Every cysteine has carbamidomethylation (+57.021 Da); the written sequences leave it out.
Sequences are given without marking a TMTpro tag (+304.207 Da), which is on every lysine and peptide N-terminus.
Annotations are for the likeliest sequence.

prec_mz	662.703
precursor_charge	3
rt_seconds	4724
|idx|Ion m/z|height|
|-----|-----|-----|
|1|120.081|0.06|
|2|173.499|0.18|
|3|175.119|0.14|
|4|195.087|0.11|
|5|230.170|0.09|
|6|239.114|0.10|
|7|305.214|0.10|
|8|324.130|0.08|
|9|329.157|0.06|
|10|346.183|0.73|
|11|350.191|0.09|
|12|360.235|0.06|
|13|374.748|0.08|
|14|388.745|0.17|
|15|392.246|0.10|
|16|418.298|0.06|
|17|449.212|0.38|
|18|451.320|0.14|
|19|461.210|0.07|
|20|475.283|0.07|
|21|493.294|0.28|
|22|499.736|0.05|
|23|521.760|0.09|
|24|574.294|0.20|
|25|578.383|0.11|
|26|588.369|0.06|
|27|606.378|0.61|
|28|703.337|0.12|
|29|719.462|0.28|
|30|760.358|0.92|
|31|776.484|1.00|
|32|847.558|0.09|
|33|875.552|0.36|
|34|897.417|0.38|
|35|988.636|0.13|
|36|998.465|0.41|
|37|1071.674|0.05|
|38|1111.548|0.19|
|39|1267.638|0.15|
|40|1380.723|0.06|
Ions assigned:
175.12	y1
195.09	internal HG
239.11	internal TH
305.21	tag ion
324.13	internal HGE
329.16	y3-NH3
346.18	y3
392.25	b1
449.21	y8++
461.21	y4
475.28	b2-H2O
493.29	b2
499.74	y9++
574.29	y5
578.38	a3
588.37	b3-H2O
606.38	b3
703.34	y6
719.46	b4
760.36	y7
776.48	b5
847.56	a6
875.55	b6
897.42	y8
988.64	b7
998.47	y9
1071.67	b8-H2O
1111.55	y10
1267.64	y12
1380.72	y13
Likeliest peptide: STLLGVLTHGELDNGR
Est. probability: 0.99
Share of listed intensity explained: 88%
Bonds covered: 14 of 15
Taxon: Rattus norvegicus

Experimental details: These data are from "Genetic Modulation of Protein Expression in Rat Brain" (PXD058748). Species sampled: Rattus norvegicus. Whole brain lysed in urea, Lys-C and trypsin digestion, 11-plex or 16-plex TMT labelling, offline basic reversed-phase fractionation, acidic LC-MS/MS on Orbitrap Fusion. Digestion of the proteins employed trypsin. Instrument used: Orbitrap Fusion. Fragmentation used: HCD.